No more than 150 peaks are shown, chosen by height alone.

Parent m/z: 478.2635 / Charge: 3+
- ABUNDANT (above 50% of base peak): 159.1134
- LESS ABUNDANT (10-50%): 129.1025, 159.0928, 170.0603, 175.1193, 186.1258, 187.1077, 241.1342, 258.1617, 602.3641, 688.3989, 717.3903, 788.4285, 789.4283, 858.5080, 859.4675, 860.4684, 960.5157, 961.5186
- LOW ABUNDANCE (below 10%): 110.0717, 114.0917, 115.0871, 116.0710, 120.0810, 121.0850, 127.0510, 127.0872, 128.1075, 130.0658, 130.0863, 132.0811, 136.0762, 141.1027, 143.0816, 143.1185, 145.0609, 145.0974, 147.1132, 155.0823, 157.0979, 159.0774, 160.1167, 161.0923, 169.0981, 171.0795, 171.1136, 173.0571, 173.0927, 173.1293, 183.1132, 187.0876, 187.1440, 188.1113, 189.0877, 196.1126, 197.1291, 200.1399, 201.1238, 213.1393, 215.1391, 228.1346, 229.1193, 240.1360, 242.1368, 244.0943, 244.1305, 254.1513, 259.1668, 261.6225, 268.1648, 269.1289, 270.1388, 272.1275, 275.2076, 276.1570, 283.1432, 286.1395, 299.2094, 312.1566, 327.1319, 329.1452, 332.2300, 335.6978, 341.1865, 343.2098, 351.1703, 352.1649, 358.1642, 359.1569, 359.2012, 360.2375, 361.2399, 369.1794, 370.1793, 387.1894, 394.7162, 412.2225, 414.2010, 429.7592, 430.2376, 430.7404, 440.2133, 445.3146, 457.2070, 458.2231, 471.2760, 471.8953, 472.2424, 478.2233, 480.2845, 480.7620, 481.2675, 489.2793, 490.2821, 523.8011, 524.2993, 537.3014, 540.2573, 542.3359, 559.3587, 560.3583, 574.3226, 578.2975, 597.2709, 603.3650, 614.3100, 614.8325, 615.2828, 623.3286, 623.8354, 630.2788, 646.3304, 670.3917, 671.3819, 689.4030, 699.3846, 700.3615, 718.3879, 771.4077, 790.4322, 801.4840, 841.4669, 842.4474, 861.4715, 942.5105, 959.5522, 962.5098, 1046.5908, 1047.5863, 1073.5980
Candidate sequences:
1. WVTSTGIENIGKK (confidence 99%)
Mods: none
Chemical formula: C64H105N17O20
Error: -2.4 ppm
Intensity explained: 22%
Assigned peaks: 129.1025 y1-H2O, 130.0863 y1-NH3, 147.1132 y1, 159.0928 imm W, 258.1617 a2, 259.1668 a2 isotope, 275.2076 y2, 299.2094 IGK internal, 332.2300 y3, 335.6978 y6-H2O++, 414.2010 GIEN internal, 429.7592 y8++, 445.3146 y4, 471.2760 y9-H2O++, 480.2845 y9++, 523.8011 y10++, 524.2993 y10++ isotope, 542.3359 y5-NH3, 559.3587 y5, 560.3583 y5 isotope, 574.3226 y11++, 670.3917 y6-H2O, 671.3819 y6-NH3, 688.3989 y6, 689.4030 y6 isotope, 801.4840 y7, 841.4669 y8-NH3, 858.5080 y8, 959.5522 y9, 1046.5908 y10, 1047.5863 y10 isotope
Apparently also in the isolation window: SVGDLTAADLEGKR, 3+, precursor 477.92. Ions: 175.1193 y1, 187.1077 b2, 244.1305 b3, 359.1569 b4, 360.2375 y3, 472.2424 b5, 489.2793 y4, 602.3641 y5, 717.3903 y6, 788.4285 y7, 859.4675 y8, 960.5157 y9, 1073.5980 y10

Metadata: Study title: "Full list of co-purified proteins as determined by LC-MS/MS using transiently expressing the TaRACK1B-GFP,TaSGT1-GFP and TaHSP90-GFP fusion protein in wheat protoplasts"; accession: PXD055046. Species sampled: Triticum aestivum. Conditions of this sample: material: protoplasts; genotype: transient expression of TaSGT1-GFP; treatment: bait TaSGT1-GFP; time: 16 h after transfection; extract: immunoprecipitation eluate. Proteolytic enzyme: trypsin. Precursor fragmentation: HCD.